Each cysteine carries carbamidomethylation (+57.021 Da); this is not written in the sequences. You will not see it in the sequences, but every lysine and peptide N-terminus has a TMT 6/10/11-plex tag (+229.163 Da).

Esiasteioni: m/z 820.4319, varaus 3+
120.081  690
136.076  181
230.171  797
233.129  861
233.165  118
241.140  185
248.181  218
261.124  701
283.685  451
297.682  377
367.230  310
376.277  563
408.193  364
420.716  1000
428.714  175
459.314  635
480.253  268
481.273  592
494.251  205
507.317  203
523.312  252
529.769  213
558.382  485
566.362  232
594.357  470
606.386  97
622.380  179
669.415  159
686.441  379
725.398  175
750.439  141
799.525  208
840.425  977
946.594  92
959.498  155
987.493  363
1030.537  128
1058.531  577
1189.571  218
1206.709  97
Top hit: HNIMDFAMPYFIQVM[Oxidation]K
How sure: almost certain
Modifications: oxidation on M15; Calculated monoisotopic mass: 2458.2617 Da; Matched intensity: 88%; Observed mass: 2458.274 Da; Order not shown by the fragments: P9-I12
Labelled peaks: y1 +K (376.277), y2 +M[Oxidation] (523.312), y3 +V (622.380), y4 +Q (750.439), b1 +H (367.230), b2 +N (481.273), b2²⁺ (241.140), b3 +I (594.357), b3²⁺ (297.682), b4 +M (725.398), b5 +D (840.425), b5²⁺ (420.716), b6 +F (987.493), b6²⁺ (494.251), b7 +A (1058.531), b7²⁺ (529.769), b8 +M (1189.571), y2-CH4SO (459.314), y3-CH4SO (558.382), y4-CH4SO (686.441), y5-CH4SO (799.525), y6-CH4SO (946.594), y8-CH4SO (1206.709), a3 (566.362), a6 (959.498), a7 (1030.537), internal PY-CO (233.129), internal PY (261.124), internal PYF (408.193), imm(F) (120.081), imm(Y) (136.076), whole tag (230.171)

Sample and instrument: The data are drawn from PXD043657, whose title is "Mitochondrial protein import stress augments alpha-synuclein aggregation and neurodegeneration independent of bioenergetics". This one is from Mus musculus. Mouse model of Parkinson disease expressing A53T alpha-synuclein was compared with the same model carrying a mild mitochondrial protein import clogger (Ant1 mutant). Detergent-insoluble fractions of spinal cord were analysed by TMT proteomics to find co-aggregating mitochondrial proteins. Conditions of this sample: material: spinal cord, Triton X-100 insoluble fraction; extract: 0.5% Triton X-100 insoluble fraction. Proteolysis was carried out with trypsin. Instrument: Orbitrap Fusion Lumos.